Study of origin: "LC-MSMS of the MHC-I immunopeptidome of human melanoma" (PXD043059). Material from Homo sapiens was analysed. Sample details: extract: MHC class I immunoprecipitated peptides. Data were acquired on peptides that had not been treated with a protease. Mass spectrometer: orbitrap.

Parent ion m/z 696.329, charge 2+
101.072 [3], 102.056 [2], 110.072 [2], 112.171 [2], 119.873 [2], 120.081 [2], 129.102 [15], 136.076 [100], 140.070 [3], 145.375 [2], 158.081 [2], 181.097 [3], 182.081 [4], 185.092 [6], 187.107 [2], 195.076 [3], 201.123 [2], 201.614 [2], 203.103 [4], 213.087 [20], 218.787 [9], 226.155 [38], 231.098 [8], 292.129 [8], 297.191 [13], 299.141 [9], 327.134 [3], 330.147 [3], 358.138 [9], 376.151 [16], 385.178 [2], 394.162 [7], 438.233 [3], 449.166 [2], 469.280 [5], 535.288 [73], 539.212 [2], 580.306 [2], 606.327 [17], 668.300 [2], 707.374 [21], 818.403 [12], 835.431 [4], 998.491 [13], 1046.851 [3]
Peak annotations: Q immonium (101.07), a1+ (102.06), Y immonium (136.08), y1+ (182.08), a2+ (203.10), b2-H2O+ (213.09), internal-PK (226.16), b2+ (231.10), y3-H2O+ (292.13), internal-APK (297.19), internal-YY-CO (299.14), internal-YY (327.13), b3-H2O+ (376.15), b3+ (394.16), y4+ (438.23), y5+ (535.29), b4-H2O+ (539.21), y6+ (606.33), y7+ (707.37), y8-NH3+ (818.40), y8+ (835.43), y9+ (998.49)
Candidates, best first:
  ETYYQTAPKAGY [confident, 99%]
Modified residues: none | Molecular formula: C64H90N14O21 | Calculated mass: 1390.6405 Da | Explained intensity: 82% | Backbone bonds with an ion: 8 of 11 | From protein: Zinc finger RNA-binding protein (ZFR, Q96KR1) | Position in protein: 183-194 | Measured neutral mass: 1390.643 Da | Stretches of unproven order: E1-T2, K9-G11